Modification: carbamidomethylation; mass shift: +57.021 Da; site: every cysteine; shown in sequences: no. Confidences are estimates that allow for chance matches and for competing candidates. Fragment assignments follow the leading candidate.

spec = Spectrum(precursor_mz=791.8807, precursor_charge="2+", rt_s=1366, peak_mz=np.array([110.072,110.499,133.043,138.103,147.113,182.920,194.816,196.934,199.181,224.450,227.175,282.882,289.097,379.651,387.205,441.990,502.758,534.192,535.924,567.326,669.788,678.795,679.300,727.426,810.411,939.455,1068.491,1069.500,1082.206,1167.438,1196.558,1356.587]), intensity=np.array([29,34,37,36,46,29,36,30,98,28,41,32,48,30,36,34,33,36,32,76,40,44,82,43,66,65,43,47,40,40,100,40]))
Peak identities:
y1	147.113
y4	567.326
y6	810.411
y7	939.455
y8	1068.491
y9	1196.558
y10	1356.587
y10++	678.795
b2	227.175
b3	387.205
y10-H2O++	669.788
a2	199.181
internal-CQ	289.097
Imm-C(cam)	133.043
y8 iso1	1069.500
Best candidate: ILCQEEQDTYRK (prob. 99%)
PTMs: only the fixed ones | Error: +0.7 ppm | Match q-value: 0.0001 | Protein's organism: Sparus aurata | Precursor neutral mass: 1581.747 Da

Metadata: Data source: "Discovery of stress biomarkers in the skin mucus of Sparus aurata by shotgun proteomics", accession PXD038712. Sample source (organism): Sparus aurata. Sample details: material: skin mucus; treatment: hypoxia. The protease here was trypsin. The spectra were recorded on Q Exactive.